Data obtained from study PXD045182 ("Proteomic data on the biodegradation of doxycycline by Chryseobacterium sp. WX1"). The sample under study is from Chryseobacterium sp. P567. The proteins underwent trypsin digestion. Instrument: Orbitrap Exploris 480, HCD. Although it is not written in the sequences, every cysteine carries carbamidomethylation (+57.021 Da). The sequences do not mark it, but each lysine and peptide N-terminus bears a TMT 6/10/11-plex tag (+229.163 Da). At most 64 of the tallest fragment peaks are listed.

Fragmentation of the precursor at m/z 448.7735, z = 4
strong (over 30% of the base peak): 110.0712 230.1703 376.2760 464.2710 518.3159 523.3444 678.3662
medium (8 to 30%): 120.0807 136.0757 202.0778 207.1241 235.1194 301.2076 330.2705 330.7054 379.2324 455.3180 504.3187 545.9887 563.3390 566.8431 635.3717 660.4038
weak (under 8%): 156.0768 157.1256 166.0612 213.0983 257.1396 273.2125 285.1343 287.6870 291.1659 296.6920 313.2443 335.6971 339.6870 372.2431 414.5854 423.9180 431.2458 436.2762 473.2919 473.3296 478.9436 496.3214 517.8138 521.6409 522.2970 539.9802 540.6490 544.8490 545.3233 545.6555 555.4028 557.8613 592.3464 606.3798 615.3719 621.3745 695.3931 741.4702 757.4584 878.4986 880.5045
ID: AYVDKPHFK
Chance of being right: 99%
Mods: only the fixed ones | Theoretical neutral mass: 1791.0652 Da | Precursor mass error: -0.2 ppm | Intensity explained: 81% | Backbone bonds with an ion: 8 of 8 | Observed mass: 1791.065 Da | Termini: one end was not made by the enzyme | Order not fixed by the main ion series: none
What each peak is: b5²⁺ at 518.32, tag ion at 230.17, y2 at 523.34, b4 at 678.37, y1 at 376.28, imm H at 110.07, b2 at 464.27, y3²⁺ at 330.71, y3 at 660.40, imm F at 120.08, int(KP) at 455.32, b3 at 563.34, b1 at 301.21, int(PH) at 235.12, int(PH-CO) at 207.12, imm Y at 136.08, b7²⁺ at 635.37, b6²⁺ at 566.84, y4²⁺ at 379.23, int(DK) at 473.29, y4 at 757.46, y5³⁺ at 372.24, y6²⁺ at 615.37, b7³⁺ at 423.92, y5²⁺ at 557.86, a1 at 273.21, a2 at 436.28, b3-H2O at 545.32, int(HF-CO) at 257.14, int(HF) at 285.13